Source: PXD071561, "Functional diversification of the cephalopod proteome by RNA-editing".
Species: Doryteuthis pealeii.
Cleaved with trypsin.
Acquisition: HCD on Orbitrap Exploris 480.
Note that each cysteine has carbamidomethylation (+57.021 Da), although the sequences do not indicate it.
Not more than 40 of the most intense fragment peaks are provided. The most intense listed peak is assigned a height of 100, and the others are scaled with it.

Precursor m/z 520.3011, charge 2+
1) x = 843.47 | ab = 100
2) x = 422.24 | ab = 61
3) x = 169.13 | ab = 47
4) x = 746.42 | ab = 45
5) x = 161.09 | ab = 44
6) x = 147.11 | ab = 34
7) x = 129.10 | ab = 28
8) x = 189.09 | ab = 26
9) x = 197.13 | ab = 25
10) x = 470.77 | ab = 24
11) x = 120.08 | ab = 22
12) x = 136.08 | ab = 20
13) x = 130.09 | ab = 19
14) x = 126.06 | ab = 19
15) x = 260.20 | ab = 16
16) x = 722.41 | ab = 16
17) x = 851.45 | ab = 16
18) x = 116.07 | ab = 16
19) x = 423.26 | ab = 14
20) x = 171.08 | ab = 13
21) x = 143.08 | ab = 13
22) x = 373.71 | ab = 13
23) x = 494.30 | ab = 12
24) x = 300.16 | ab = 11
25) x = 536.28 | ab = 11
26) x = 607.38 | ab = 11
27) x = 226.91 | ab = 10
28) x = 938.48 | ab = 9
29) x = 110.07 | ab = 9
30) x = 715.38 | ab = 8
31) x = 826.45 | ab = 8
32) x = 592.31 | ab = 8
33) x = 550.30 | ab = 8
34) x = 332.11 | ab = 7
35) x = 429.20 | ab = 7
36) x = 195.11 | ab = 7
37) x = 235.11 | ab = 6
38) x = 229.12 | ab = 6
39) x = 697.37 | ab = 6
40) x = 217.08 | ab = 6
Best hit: VPPPINQFK (confidence 99%)
Chemical formula: C50H78N12O12 | Monoisotopic mass: 1038.5862 Da | Precursor mass error: +1.4 ppm | Bonds covered: 7 of 8 | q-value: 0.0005 | From protein: 60S ribosomal protein L7a (Q66V63) | Observed mass: 1038.588 Da
Ion assignments: y(1) (147.11), y(3) (422.24), y(4) (536.28), y(6)++ (373.71), y(7) (843.47), y(8)++ (470.77), b(2) (197.13), b(7) (746.42), y(1)-H2O (129.10), y(1)-NH3 (130.09), y(7)-NH3 (826.45), a(2) (169.13), internal-PP (195.11), internal-PPINQ (550.30), internal-PPINQF (697.37), F immonium (120.08)